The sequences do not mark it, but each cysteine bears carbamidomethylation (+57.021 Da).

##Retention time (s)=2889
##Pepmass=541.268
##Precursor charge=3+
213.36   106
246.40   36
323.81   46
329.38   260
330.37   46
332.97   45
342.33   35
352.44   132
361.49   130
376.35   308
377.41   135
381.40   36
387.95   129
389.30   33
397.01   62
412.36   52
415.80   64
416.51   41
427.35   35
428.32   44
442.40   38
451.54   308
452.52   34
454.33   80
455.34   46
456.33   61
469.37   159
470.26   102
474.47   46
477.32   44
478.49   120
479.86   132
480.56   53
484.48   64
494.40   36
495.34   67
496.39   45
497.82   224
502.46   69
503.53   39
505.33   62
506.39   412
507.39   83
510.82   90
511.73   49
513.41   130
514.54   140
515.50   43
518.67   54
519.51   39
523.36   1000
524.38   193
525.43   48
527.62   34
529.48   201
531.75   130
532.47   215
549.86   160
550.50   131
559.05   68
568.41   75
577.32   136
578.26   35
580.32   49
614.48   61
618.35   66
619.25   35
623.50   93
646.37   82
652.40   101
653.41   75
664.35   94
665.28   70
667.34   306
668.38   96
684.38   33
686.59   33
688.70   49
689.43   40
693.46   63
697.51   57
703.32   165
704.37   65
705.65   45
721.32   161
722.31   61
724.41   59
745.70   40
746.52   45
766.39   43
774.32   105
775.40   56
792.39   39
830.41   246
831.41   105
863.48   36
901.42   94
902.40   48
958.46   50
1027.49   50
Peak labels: 361.49 [y7^2], 451.54 [b8^2], 469.37 [y9-H2O^2], 478.49 [y9^2], 479.86 [b9^2], 506.39 [y4], 507.39 [y4 isotope], 523.36 [b10^2], 549.86 [b11-H2O^2], 568.41 [b5], 577.32 [y5], 578.26 [y5 isotope], 623.50 [b12^2], 646.37 [y6-H2O], 664.35 [y6], 667.34 [b6], 668.38 [b6 isotope], 703.32 [y7-H2O], 704.37 [y7-H2O isotope], 721.32 [y7], 722.31 [y7 isotope], 774.32 [y8-H2O], 792.39 [y8], 830.41 [b7], 831.41 [b7 isotope], 901.42 [b8], 902.40 [b8 isotope], 958.46 [b9]
Likeliest peptide: LPEDLVYAGSAEMAR [99%]
Explained intensity: 46%
Backbone bonds with an ion: 8 of 14
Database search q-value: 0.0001
From protein: Uncharacterized protein (CHLRE_03g191150v5, A8IRX8)
Position in protein: 171-185
Protein's organism: Chlamydomonas reinhardtii

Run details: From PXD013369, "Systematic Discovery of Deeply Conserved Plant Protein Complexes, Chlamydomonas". Taxon: Chlamydomonas reinhardtii. Recorded for this sample: run type: fraction series; material: whole cells; fraction: 50. Digestion protease: trypsin. Fragmented using CID. Low-resolution MS/MS; allow 0.5 m/z on fragment masses.